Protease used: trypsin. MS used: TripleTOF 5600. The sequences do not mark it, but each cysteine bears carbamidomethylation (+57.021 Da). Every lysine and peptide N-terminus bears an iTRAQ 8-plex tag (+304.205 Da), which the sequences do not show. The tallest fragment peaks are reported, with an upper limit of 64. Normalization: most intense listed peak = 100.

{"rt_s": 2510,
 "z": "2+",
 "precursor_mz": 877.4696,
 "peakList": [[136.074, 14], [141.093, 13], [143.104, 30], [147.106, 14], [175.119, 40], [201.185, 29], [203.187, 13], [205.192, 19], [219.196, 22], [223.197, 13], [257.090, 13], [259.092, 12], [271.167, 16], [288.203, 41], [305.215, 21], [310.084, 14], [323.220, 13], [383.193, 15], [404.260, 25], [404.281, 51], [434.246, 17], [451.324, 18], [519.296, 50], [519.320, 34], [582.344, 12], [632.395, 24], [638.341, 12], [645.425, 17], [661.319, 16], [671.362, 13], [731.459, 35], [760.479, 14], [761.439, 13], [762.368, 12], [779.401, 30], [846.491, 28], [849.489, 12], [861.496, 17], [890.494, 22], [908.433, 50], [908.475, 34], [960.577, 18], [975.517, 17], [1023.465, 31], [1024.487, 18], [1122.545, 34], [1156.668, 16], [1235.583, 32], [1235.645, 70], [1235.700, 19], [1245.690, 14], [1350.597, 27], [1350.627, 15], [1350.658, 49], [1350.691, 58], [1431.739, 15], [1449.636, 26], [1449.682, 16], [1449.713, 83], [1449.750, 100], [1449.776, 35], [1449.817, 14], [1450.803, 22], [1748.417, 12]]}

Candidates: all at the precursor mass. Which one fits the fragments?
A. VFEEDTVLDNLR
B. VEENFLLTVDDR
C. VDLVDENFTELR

Option C. Matches among the b and y ions: 4 for A, 3 for B and 13 for C.

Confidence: confident
Explained peaks: 175.119: y1, 288.203: y2, 779.401: y6, 908.433: y7, 1023.465: y8, 1122.545: y9, 1235.645: y10, 1350.658: y11, 404.281: b1, 632.395: b3, 731.459: b4, 846.491: b5, 975.517: b6, 762.368: y6-NH3, 1449.713: b10-NH3, 305.215: intact tag